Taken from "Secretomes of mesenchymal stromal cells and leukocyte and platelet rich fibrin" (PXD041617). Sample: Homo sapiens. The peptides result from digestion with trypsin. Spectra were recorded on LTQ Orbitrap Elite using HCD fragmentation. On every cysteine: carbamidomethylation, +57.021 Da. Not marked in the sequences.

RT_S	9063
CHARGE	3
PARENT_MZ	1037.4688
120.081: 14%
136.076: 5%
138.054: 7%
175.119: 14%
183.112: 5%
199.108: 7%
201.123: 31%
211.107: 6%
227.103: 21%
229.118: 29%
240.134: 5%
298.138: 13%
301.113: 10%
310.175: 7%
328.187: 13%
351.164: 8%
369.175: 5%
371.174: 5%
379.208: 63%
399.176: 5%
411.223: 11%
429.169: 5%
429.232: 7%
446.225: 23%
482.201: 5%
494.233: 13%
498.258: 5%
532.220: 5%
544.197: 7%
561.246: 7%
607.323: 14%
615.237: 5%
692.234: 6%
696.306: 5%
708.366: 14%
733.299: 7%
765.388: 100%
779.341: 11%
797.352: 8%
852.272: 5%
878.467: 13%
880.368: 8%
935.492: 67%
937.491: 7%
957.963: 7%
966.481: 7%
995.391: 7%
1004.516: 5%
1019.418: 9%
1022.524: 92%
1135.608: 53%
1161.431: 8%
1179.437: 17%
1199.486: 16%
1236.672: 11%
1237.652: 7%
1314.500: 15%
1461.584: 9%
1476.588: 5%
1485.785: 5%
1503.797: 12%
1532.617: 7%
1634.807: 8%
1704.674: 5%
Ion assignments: no assignments
Proposed sequence: unidentified